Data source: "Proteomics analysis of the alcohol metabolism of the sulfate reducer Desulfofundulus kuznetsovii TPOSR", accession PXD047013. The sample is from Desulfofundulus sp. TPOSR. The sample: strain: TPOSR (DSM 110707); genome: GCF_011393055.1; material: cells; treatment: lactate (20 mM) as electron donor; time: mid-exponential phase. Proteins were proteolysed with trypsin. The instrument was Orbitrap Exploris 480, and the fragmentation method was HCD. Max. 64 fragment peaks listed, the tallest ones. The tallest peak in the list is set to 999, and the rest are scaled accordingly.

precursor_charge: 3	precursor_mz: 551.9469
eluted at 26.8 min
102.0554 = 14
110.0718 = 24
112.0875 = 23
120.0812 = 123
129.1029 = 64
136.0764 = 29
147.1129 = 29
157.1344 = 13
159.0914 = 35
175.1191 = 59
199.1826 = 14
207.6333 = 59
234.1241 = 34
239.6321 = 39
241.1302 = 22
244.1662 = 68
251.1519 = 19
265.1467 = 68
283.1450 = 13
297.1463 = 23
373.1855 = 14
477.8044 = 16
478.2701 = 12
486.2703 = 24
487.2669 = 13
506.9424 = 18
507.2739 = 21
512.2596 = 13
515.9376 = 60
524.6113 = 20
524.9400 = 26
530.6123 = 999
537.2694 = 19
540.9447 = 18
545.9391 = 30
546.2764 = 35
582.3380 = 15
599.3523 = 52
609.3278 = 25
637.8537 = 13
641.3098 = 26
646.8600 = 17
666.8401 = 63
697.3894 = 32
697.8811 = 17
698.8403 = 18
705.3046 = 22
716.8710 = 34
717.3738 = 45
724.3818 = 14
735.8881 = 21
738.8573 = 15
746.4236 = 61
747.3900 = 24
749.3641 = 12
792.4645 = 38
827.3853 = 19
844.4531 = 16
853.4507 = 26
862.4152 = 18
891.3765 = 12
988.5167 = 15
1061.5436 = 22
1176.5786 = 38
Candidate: TRDLLFWEDRM(+15.99)R (confident, 99%)
Elemental formula: C72H112N22O21S; Share of listed intensity explained: 65%; Source protein: Ferredoxin--NADP+ reductase (SAMN02745219_02205, A0A1M6I5J4); Protein positions: 135-146; Observed mass: 1652.819 Da; Stretches of unproven order: T1-R2, W7-E8
Peak identities: 102.0554 [immonium E], 112.0875 [immonium R-NH3], 120.0812 [immonium F], 159.0914 [immonium W], 175.1191 [y1], 207.6333 [y3-CH4SO++], 239.6321 [y3++], 241.1302 [b2-NH3], 265.1467 [y4-CH4SO++], 297.1463 [y4++], 373.1855 [b3], 486.2703 [b4], 530.6123 [precursor-CH4SO+++], 545.9391 [precursor-H2O+++], 546.2764 [precursor-NH3+++], 599.3523 [b5], 666.8401 [b10++], 698.8403 [y10++], 705.3046 [y5-NH3], 746.4236 [b6], 891.3765 [y6-NH3], 1061.5436 [b8], 1176.5786 [b9]